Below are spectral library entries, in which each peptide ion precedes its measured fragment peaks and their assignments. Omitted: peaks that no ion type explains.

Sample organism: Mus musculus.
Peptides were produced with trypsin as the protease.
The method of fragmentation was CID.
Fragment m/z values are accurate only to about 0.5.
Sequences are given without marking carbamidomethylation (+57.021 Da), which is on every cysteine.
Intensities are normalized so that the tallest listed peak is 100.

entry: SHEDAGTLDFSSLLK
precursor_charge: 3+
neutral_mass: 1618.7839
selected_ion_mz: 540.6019
mz_values: [405.4, 406.3, 460.4, 461.9, 463.8, 469.3, 512.5, 547.5, 548.5, 572.0, 580.9, 597.4, 672.1, 694.6, 695.6, 698.5, 737.6, 809.5, 810.6, 908.5, 926.5]
intensity_values: [14, 29, 15, 47, 68, 8, 20, 35, 9, 26, 13, 7, 9, 73, 17, 26, 67, 100, 31, 10, 5]
label: ["y(7)++", "b(8)++", "y(4)", "y(8)++", "b(9)++", "b(4)", "y(9)++", "y(5)", "y(5) isotope", "b(11)-H2O++", "b(11)++", "b(6)", "b(13)-H2O++", "y(6)", "y(6) isotope", "b(7) or y(13)++", "b(14)++", "y(7)", "y(7) isotope", "b(9)-H2O", "b(9)"]
Conf.: near certain

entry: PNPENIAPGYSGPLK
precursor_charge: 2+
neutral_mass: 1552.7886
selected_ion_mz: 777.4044
mz_values: [438.1, 501.3, 535.3, 552.3, 648.3, 649.4, 665.4, 666.4, 672.1, 719.4, 720.4, 728.9, 736.4, 737.5, 818.5, 819.5, 889.5, 890.5, 1002.6, 1003.5, 1116.6, 1117.7, 1342.7, 1343.7]
intensity_values: [3, 4, 8, 4, 14, 3, 17, 3, 100, 16, 5, 6, 12, 7, 56, 19, 46, 20, 9, 5, 14, 5, 31, 22]
label: ["b(4)", "y(5)", "b(5)-NH3", "b(5)", "b(6)-NH3", "b(6)-NH3 isotope", "b(6)", "b(6) isotope", "y(13)++", "b(7)-NH3", "b(7)-NH3 isotope", "y(14)++", "b(7)", "b(7) isotope", "y(8)", "y(8) isotope", "y(9)", "b(9)", "y(10)", "y(10) isotope", "y(11)", "y(11) isotope", "y(13)", "y(13) isotope"]
Conf.: near certain